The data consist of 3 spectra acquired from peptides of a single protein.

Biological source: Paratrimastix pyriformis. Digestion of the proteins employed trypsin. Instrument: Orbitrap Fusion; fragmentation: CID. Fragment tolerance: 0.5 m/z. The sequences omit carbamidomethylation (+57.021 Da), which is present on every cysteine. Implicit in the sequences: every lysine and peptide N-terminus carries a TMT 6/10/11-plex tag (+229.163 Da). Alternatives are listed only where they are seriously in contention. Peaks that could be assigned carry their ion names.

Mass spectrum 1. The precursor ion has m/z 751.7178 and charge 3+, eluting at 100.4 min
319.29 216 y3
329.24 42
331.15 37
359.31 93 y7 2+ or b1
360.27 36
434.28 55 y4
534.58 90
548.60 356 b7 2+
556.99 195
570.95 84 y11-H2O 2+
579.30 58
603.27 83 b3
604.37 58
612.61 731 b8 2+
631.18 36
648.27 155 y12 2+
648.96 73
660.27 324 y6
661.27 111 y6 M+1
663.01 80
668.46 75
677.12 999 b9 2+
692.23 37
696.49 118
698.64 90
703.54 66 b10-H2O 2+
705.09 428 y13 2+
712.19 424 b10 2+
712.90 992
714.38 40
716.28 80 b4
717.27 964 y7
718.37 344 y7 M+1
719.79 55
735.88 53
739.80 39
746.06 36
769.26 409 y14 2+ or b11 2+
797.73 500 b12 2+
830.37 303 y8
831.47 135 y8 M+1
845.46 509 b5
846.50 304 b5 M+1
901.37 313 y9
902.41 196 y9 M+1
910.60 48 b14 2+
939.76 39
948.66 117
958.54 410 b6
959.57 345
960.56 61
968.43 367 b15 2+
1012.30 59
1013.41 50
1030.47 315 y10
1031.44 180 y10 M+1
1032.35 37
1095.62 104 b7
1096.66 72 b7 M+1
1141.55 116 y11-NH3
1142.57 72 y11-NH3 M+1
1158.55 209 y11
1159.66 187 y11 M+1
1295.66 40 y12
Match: EPFLELHQEALGPEDSGR [0.99]

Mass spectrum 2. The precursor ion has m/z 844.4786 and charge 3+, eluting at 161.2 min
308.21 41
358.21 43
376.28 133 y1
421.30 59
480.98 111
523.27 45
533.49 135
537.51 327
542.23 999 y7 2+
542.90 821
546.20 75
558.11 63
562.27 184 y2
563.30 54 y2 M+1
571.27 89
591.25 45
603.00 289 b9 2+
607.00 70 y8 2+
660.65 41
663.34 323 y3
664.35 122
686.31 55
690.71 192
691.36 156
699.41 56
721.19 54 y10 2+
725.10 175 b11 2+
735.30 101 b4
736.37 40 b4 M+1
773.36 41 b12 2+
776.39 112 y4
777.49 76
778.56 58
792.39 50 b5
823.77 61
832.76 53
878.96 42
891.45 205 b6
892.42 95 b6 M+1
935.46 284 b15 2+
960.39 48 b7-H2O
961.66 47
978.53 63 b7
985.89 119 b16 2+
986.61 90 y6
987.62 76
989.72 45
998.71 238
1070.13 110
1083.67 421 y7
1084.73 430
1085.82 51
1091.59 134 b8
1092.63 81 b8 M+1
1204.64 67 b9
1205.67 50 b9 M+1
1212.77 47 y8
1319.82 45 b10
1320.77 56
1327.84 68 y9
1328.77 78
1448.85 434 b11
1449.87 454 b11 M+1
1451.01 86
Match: QYDVGVSILDEPPLLTWK [0.99]

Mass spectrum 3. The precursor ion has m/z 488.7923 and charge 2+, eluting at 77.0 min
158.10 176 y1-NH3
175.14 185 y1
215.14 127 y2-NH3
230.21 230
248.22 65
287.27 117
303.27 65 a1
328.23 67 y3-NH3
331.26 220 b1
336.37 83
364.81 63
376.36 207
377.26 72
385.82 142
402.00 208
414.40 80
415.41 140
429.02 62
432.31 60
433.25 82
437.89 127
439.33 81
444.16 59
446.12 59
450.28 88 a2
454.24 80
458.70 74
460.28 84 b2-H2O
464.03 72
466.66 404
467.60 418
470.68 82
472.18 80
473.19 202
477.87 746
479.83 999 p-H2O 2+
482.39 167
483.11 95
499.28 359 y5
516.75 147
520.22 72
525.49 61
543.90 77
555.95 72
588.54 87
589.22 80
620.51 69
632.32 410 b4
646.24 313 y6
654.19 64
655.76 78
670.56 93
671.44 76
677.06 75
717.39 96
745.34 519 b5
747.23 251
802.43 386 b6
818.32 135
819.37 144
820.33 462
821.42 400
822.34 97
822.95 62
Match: TFPGLGR [0.99]

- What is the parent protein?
  SET domain-containing protein (PAPYR_6478, A0ABQ8UF85).

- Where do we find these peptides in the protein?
  TFPGLGR (5-11), QYDVGVSILDEPPLLTWK (18-35), EPFLELHQEALGPEDSGR (311-328).

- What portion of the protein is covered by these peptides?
  They cover 6% of the protein, 43 of its 681 residues.